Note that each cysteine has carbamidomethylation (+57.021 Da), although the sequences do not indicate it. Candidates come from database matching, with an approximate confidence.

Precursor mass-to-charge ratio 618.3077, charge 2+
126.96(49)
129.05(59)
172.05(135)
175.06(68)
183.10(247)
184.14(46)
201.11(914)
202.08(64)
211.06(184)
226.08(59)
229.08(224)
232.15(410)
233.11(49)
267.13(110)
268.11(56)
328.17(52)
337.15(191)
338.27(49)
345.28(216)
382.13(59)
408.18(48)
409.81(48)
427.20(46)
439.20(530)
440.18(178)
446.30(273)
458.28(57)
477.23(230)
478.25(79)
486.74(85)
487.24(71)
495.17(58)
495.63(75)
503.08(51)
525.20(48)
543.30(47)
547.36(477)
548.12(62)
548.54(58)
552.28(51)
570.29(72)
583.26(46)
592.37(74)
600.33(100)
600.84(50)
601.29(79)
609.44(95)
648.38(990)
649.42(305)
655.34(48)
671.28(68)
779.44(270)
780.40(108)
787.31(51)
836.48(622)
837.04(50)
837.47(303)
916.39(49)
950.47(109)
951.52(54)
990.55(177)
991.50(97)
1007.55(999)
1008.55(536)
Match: EVGNGMTTTIGR
Certainty: 99%
Other possibilities: -
Precursor error: +2.6 ppm
Share of listed intensity explained: 71%
Species: Nitrosopumilus maritimus
Fragment annotation:
| m/z | ion |
|---|---|
| 175.06 | y1 |
| 201.11 | a2 |
| 211.06 | b2-H2O |
| 229.08 | b2 |
| 232.15 | y2 |
| 328.17 | y3-NH3 |
| 345.28 | y3 |
| 382.13 | b4-H2O |
| 439.20 | b5-H2O |
| 446.30 | y4 |
| 547.36 | y5 |
| 570.29 | b6-H2O |
| 609.44 | prec-H2O^2+ |
| 648.38 | y6 |
| 649.42 | y6 isotope |
| 671.28 | b7-H2O |
| 779.44 | y7 |
| 780.40 | y7 isotope |
| 836.48 | y8 |
| 950.47 | y9 |
| 951.52 | y9 isotope |
| 990.55 | y10-NH3 |
| 991.50 | y10-NH3 isotope |
| 1007.55 | y10 |
| 1008.55 | y10 isotope |

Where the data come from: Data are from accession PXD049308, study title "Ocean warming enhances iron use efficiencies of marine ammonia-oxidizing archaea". The biological material was derived from Nitrosopumilus maritimus SCM1. Sample details: strain: SCM1; material: whole cells; medium: trace metal clean medium with 1 mM ammonia. Digestion enzyme: trypsin. Which instrument? Orbitrap Fusion. MS2 resolution: low (0.5 m/z tolerance).